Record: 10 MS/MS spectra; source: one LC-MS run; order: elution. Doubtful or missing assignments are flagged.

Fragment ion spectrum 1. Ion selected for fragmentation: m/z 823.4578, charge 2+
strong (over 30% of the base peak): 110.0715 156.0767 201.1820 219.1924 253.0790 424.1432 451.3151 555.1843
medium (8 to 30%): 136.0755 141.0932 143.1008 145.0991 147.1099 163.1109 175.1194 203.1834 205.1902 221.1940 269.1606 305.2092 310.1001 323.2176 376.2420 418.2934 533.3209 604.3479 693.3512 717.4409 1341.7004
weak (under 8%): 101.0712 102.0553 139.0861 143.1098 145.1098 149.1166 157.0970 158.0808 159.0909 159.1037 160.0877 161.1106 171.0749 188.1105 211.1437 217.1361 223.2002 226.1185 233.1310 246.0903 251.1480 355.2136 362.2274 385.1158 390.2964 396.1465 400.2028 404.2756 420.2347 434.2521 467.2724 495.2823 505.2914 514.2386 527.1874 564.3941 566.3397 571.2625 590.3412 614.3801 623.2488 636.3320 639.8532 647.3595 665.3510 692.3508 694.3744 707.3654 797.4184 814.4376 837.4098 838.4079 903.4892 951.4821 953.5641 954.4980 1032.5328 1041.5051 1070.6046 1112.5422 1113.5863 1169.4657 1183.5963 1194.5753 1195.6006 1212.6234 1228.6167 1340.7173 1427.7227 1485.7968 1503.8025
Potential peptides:
1. (itraq8)-LDC(cam)PLEYK(itraq8) - leaning
Measured neutral mass: 1644.901 Da
Peaks accounted for: E immonium (102.06); Y immonium (136.08); whole tag (305.21); a1 (390.30); b1 (418.29); y1 (451.32); b2 (533.32); y2 (614.38); a3 (665.35); b3 (693.35); p-H2O++ (814.44); b5 (903.49); y5 (953.56); b6 (1032.53); y6 (1113.59); b7 (1195.60); y7 (1228.62)

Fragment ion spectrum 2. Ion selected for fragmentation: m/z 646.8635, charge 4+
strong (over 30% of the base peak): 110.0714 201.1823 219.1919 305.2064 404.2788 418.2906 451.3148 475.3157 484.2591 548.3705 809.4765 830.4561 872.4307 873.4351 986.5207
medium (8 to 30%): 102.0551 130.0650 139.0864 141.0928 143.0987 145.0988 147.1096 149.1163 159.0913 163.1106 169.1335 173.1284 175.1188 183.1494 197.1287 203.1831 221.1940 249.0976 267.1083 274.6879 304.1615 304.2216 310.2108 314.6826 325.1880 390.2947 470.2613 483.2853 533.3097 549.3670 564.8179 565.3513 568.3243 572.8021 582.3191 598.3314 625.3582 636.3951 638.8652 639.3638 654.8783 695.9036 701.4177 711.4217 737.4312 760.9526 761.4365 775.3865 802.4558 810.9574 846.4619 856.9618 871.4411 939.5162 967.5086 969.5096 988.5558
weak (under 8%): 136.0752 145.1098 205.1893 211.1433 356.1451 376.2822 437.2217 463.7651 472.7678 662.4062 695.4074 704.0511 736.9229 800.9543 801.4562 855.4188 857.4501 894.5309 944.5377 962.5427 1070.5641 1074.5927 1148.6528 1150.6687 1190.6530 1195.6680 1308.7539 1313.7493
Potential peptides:
1. (itraq8)-VAPEEHPVLLTEAPLNPK(itraq8) and a sodium ion in place of a proton (+21.982 Da), position not fixed by the fragments - fairly confident
Measured neutral mass: 2583.425 Da
Peaks accounted for: E immonium (102.06); H immonium (110.07); y2++ (274.69); internal PVL (310.21); internal PLN (325.19); internal PEE (356.15); a1 (376.28); b1 (404.28); y1 (451.31); b2 (475.32); b6++ (484.26); y2 (548.37); b8++ (582.32); y8++ (598.33); b9++ (638.87); b9++ isotope (639.36); y9++ (654.88); y3 (662.41); b10++ (695.41); b10++ isotope (695.90); b4 (701.42); y16+++ (704.05); y10++ (711.42); b11-H2O++ (736.92); y11++ (760.95); y12-NH3++ (800.95); y12-NH3++ isotope (801.46); a5 (802.46); y12++ (809.48); b5 (830.46); b13++ (856.96); a6 (939.52); b6 (967.51); y8 (1195.67); y9 (1308.75)

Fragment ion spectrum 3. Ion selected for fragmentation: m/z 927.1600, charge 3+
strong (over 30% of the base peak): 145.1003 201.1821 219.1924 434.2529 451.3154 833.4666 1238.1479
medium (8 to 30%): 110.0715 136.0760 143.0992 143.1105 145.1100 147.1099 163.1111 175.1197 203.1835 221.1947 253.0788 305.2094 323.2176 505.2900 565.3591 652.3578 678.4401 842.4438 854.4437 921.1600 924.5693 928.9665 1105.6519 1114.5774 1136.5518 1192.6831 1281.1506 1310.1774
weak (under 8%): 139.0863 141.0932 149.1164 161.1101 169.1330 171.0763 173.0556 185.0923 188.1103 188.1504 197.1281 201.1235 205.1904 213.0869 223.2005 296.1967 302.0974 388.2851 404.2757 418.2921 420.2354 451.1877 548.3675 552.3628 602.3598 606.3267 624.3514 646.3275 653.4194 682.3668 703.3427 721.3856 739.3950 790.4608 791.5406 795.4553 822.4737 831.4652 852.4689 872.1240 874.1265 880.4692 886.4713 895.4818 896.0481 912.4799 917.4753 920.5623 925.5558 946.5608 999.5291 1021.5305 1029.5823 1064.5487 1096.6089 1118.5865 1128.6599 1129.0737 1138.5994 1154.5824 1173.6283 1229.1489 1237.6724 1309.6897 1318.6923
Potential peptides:
1. (itraq8)-EAFSLFDK(itraq8)DGDGTITTK(itraq8) plus a sodium ion in place of a proton (+21.982 Da), site not determined - fairly confident
Measured neutral mass: 2778.458 Da
Peaks accounted for: whole tag (305.21); b1 (434.25); y1 (451.32); b2 (505.29); y2 (552.36); y9++ (606.33); b3 (652.36); y3 (653.42); b4-H2O (721.39); b4 (739.40); y10++ (822.47); b9++ (842.44); b5 (852.47); p-H2O+++ (921.16); y6 (924.57); b6 (999.53); y8 (1096.61); b15++ (1114.58); b7 (1136.55); y16++ (1173.63)

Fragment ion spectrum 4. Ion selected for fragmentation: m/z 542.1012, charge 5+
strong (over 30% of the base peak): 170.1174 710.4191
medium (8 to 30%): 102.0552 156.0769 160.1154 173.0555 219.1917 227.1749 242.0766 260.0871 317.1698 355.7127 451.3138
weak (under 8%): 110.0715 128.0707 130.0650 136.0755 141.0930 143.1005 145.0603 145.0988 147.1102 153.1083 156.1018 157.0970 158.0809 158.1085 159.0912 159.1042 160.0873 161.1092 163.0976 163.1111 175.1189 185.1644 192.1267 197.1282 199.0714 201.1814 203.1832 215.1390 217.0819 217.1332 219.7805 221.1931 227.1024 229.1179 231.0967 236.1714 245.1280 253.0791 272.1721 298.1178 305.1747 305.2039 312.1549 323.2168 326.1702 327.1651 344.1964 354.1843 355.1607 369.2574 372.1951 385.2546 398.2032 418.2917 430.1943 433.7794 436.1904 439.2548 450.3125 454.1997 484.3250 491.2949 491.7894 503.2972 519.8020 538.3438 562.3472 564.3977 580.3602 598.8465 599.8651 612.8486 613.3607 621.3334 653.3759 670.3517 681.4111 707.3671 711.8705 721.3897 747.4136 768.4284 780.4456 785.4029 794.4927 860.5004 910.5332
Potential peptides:
1. (itraq8)-K(itraq8)EDGWDTEPFVLTEK(itraq8) - fairly confident
Bonds covered: 11 of 14
Measured neutral mass: 2705.470 Da
Peaks accounted for: E immonium (102.06); W immonium (159.09); b1++ (369.26); b2++ (433.78); y1 (451.31); b3++ (491.29); b4++ (519.80); y2-H2O (562.35); y2 (580.36); b5++ (612.85); b6++ (670.35); y3 (681.41); b7-H2O++ (711.87); b8++ (785.40); y4 (794.49)

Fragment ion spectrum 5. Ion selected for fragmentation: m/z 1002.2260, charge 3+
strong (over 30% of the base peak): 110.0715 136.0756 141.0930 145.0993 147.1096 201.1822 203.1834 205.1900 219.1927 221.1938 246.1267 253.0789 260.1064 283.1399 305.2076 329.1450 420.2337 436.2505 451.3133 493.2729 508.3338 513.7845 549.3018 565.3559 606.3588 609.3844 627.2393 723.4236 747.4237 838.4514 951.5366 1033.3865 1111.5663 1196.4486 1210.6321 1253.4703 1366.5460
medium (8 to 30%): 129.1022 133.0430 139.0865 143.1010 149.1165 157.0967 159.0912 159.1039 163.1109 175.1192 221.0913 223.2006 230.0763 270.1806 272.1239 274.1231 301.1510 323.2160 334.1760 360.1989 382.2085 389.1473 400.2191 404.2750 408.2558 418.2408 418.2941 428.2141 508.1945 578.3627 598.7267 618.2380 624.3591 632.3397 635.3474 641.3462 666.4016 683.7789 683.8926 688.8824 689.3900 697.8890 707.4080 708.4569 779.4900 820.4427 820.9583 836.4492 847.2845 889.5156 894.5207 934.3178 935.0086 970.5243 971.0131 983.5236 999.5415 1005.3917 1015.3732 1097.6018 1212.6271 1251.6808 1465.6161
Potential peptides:
1. (itraq8)-RVAEEHAPSIVFIDEIDAVGTK(itraq8) - confident
Bonds covered: 15 of 21
Measured neutral mass: 3003.656 Da
Peaks accounted for: H immonium (110.07); b5-H2O++ (436.25); y1 (451.31); b6++ (513.78); b7++ (549.30); y3 (609.38); b9-H2O++ (632.34); b9++ (641.35); b10-H2O++ (688.88); b10-H2O++ isotope (689.39); b10++ (697.89); y4 (708.46); b11++ (747.42); y5 (779.49); b12++ (820.96); b5 (889.52); y6 (894.52); b14++ (935.01); b15++ (999.54); b7 (1097.60); y9 (1251.68)

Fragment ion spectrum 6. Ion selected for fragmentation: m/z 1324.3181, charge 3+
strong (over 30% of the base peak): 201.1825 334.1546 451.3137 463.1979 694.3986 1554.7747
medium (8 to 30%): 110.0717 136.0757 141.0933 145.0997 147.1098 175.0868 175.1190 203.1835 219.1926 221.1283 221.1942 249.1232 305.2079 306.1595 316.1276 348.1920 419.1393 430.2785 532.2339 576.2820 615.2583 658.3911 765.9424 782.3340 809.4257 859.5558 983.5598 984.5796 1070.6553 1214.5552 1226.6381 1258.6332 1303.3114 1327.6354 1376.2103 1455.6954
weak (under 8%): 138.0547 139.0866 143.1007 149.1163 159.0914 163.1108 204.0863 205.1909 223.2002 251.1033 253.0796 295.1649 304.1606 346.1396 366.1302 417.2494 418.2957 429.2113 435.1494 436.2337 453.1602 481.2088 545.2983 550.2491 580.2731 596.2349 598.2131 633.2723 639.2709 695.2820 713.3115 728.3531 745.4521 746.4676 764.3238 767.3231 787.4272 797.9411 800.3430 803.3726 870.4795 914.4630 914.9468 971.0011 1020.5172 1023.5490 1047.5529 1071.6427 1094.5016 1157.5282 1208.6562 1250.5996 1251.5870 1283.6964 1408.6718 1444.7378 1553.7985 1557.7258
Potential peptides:
1. FWEIISDEHGIQPTGEYTGTDK(itraq8)DLM(ox)ELQLER - confident
Bonds covered: 15 of 30
Measured neutral mass: 3969.932 Da
Peaks accounted for: H immonium (110.07); Y immonium (136.08); W immonium (159.09); y1 (175.12); y2 (304.16); a2 (306.16); b2 (334.15); y3 (417.25); internal WEI (429.21); internal HGIQ (436.23); b3 (463.20); y4 (545.30); b4 (576.28); y5 (658.39); b12++ (728.35); y10-CH4SO++ (765.94); y6 (787.43); y10++ (797.94); y8-CH4SO (983.56); y8 (1047.55); b9 (1157.53); b10 (1214.56); y19-CH4SO++ (1226.64); y19++ (1258.63); b11 (1327.64); b12 (1455.70)

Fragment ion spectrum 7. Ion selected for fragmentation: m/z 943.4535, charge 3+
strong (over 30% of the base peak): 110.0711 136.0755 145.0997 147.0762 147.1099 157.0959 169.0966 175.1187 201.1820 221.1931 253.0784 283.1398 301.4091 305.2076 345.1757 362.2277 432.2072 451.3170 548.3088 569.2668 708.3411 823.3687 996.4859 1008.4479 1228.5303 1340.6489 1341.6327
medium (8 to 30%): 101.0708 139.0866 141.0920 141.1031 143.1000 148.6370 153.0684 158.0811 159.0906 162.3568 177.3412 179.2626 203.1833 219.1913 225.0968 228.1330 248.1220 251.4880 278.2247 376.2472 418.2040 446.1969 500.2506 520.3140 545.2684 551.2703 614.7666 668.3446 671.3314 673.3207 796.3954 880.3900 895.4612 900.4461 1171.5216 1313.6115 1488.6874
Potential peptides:
1. (itraq8)-GWC(cam)N(deam)GQYGLFPANYVQVHSPTQ - confident
Bonds covered: 15 of 21
Measured neutral mass: 2827.339 Da
Peaks accounted for: Q immonium (101.07); H immonium (110.07); Y immonium (136.08); internal PA-CO (141.10); y1 (147.08); W immonium (159.09); internal PA (169.10); internal HS (225.10); internal VQ (228.13); y2 (248.12); internal PAN (283.14); y3 (345.18); y4 (432.21); a2 (520.31); internal PANYV (545.27); b2 (548.31); y5 (569.27); b3 (708.34); y7 (796.40); b4 (823.37); b5 (880.39); y8 (895.46); b6 (1008.45); b7 (1171.52); b8 (1228.53); y12 (1340.65); b10 (1488.69)

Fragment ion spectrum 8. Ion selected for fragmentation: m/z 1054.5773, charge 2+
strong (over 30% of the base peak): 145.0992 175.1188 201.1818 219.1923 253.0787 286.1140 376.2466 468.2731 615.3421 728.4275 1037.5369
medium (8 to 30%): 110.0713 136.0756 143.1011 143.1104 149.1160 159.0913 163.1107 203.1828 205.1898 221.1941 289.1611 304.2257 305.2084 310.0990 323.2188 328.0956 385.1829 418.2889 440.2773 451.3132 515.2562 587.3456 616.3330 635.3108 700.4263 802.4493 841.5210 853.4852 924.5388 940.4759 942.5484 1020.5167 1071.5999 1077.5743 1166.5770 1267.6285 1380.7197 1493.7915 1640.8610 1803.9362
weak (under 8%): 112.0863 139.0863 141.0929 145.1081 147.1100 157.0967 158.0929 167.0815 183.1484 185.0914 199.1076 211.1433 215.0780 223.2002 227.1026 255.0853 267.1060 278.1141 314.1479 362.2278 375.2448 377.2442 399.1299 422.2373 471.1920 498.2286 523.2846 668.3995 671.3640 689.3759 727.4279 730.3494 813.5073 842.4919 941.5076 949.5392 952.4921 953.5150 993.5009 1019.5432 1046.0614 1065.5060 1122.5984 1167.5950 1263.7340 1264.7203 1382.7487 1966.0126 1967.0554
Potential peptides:
1. (itraq8)-YFLLTEPPLNTPENR - confident
Bonds covered: 11 of 14
Measured neutral mass: 2107.140 Da
Peaks accounted for: R-NH3 immonium (112.09); Y immonium (136.08); y1-NH3 (158.09); y1 (175.12); internal PL-CO (183.15); internal TP (199.11); internal PL (211.14); internal EP (227.10); y2 (289.16); internal PPLN (422.24); a1 (440.28); b1 (468.27); y4-NH3 (498.23); y4 (515.26); internal PPLNT (523.28); a2 (587.35); b2 (615.34); a3 (700.43); b3 (728.43); y6 (730.35); b5-H2O (924.54); y8 (940.48); b5 (942.55); y9-NH3 (1020.52); y9 (1037.54); p-NH3++ (1046.06); b6 (1071.60); y10 (1166.58); y11 (1267.63); y12 (1380.72); y13 (1493.79); y14 (1640.86)

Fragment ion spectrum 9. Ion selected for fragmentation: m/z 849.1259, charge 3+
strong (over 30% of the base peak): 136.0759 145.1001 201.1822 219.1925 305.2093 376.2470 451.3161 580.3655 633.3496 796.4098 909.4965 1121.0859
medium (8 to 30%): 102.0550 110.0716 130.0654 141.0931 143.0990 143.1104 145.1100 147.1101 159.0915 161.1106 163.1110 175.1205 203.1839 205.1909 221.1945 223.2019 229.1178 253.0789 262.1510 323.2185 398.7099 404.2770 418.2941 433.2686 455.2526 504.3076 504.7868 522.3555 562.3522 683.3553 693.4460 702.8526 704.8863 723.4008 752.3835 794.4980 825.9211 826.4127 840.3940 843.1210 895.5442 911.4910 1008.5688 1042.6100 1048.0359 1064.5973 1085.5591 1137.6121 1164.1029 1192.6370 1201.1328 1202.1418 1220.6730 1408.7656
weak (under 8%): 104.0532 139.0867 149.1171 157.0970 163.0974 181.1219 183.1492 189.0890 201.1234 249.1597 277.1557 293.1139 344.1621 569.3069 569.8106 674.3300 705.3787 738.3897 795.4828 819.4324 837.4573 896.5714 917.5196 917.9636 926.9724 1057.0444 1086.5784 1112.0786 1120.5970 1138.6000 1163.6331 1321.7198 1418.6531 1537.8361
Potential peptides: no reliable match
Measured neutral mass: 2544.356 Da

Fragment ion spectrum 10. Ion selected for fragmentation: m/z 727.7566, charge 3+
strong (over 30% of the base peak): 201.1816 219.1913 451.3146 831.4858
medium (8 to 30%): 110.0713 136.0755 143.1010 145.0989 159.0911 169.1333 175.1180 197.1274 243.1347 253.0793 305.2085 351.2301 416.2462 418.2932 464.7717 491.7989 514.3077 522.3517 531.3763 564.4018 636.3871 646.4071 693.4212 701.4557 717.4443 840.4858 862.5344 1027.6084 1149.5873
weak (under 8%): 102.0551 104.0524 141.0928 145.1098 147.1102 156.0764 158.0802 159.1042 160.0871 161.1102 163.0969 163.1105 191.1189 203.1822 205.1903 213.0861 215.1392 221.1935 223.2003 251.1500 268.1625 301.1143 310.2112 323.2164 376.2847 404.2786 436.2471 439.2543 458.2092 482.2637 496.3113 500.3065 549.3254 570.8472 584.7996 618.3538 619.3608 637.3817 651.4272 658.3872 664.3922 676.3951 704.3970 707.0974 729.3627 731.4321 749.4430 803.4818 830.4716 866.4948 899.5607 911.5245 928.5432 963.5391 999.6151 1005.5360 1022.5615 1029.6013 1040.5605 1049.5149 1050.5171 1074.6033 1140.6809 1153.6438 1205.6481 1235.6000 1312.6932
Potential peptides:
1. (itraq8)-ILDANPVLEAFGNAK(itraq8) selected as M+1 - confident
Bonds covered: 14 of 14
Measured neutral mass: 2180.248 Da (M+1 peak)
Peaks accounted for: E immonium (102.06); internal DAN (301.11); whole tag (305.21); internal PVL (310.21); b1 (418.29); internal PVLE (439.25); y1 (451.31); y2 (522.35); b2 (531.38); y9-NH3++ (618.35); y3-NH3 (619.36); y3 (636.39); b3 (646.41); y4-NH3 (676.40); y4 (693.42); b4 (717.44); b5 (831.49); y5 (840.49); y6 (911.52); b6 (928.54); a7 (999.62); y7-H2O (1022.56); b7 (1027.61); y7 (1040.56); b8 (1140.68); y8 (1153.64)

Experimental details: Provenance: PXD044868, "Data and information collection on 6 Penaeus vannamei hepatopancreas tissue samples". The sample was obtained from Penaeus vannamei. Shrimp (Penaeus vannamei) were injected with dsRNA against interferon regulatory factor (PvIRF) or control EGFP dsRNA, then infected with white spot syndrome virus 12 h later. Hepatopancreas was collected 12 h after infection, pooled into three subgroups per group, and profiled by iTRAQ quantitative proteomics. Sample details: material: hepatopancreas; treatment: white spot syndrome virus infection; time: 12 h post infection. Digestion was done with trypsin. Acquired on Q Exactive HF.